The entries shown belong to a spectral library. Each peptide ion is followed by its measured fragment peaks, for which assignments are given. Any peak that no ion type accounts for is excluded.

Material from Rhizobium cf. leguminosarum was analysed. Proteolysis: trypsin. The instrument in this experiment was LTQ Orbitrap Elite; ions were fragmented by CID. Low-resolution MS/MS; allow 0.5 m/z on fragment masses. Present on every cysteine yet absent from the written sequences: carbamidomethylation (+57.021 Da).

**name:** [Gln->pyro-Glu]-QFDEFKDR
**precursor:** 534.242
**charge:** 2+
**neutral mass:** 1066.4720
"mass/charge","Abundance","Annotation"
"174.9","391","y1"
"230.9","141","a2"
"258.9","212","b2"
"283.1","83","y4++"
"290.0","464","y2"
"347.6","261","y5++"
"374.0","315","b3"
"374.9","48","b3 iso1"
"405.2","259","y6++"
"418.1","668","y3"
"418.9","75","y3 iso1"
"503.0","268","b4"
"504.1","69","b4 iso1"
"525.1","596","precursor-H2O++"
"565.2","999","y4"
"566.3","210","y4 iso1"
"676.2","65","y5-H2O"
"694.2","169","y5"
"809.4","106","y6"
"875.2","47","b7-H2O"
"893.2","397","b7"
"894.2","203","b7 iso1"
Confidence: 0.99